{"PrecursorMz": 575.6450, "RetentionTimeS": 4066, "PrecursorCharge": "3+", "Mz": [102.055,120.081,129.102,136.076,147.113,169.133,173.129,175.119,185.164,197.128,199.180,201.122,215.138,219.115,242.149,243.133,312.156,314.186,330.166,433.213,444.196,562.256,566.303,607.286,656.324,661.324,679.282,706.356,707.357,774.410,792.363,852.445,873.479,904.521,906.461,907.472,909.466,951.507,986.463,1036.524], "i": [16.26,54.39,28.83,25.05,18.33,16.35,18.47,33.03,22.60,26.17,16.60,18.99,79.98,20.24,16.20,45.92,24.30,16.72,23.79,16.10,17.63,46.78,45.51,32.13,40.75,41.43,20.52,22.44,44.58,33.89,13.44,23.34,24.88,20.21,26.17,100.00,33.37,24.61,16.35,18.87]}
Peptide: KSEDPVPVVLVENSGR [probable, 90%]
PTMs: none | Formula: C74H125N21O26 | Calculated monoisotopic mass: 1723.9105 Da | Precursor error: +1.6 ppm | Share of listed intensity explained: 27% | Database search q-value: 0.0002 | Neutral mass: 1723.913 Da
Marked peaks: 562.256 y5 | 661.324 y6 | 656.324 b6 | 774.410 y7 | 175.119 y1 | 873.479 y8 | 951.507 b9 | 312.156 DPV internal | 852.445 b8 | 102.055 immonium E | 433.213 y4

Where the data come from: Organism: Marchantia polymorpha. Sample conditions: run type: fraction series; material: thallus with rhizoids; pooled conditions: Tak-1, Tak-2, Mpfer-1, Mpmri-1; extract: strong cation exchange fractionation; fraction: SCX fraction 7. The enzyme used for digestion was trypsin. Spectra from Q Exactive Plus, fragmentation method HCD.